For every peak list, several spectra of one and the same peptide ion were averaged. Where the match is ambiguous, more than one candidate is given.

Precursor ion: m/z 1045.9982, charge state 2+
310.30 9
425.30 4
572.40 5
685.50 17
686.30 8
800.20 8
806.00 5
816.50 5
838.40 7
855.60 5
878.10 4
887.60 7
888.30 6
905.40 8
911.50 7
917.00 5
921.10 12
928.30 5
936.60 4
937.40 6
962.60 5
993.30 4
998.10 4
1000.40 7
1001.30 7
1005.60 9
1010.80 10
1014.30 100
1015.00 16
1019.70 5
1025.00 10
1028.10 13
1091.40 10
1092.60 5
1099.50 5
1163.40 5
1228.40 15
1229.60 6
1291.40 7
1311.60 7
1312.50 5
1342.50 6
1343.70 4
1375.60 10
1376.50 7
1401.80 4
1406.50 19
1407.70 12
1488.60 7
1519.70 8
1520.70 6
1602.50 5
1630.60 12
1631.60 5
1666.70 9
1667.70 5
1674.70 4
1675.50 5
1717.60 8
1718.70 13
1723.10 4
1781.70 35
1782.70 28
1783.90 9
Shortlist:
- AFVVGEIM(ox)HYQDLFDYK: 99%
Modifications: oxidation on M8 | Backbone bonds with an ion: 13 of 16 | Protein: Obg-like ATPase 1 (SPAC27E2.03c, O13998) | Protein positions: 343-359 | Species: Schizosaccharomyces pombe
Interpreted peaks:
| m/z | ion |
|---|---|
| 310.30 | y2+ |
| 425.30 | y3+ |
| 572.40 | y4+ |
| 685.50 | y5+ |
| 800.20 | y6+ |
| 887.60 | y14++ |
| 928.30 | y7+ |
| 1000.40 | b9+ |
| 1010.80 | y16++ |
| 1091.40 | y8+ |
| 1092.60 | y8+ 13C |
| 1163.40 | b10+ |
| 1228.40 | y9+ |
| 1229.60 | y9+ 13C |
| 1291.40 | b11+ |
| 1375.60 | y10+ |
| 1376.50 | y10+ 13C |
| 1406.50 | b12+ |
| 1407.70 | b12+ 13C |
| 1488.60 | y11+ |
| 1519.70 | b13+ |
| 1520.70 | b13+ 13C |
| 1666.70 | b14+ |
| 1667.70 | b14+ 13C |
| 1674.70 | y13+ |
| 1675.50 | y13+ 13C |
| 1781.70 | b15+ |
| 1782.70 | b15+ 13C |

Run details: Sample species: Schizosaccharomyces pombe. Fragmentation: CID. Expect fragment mass errors of up to 0.5 m/z.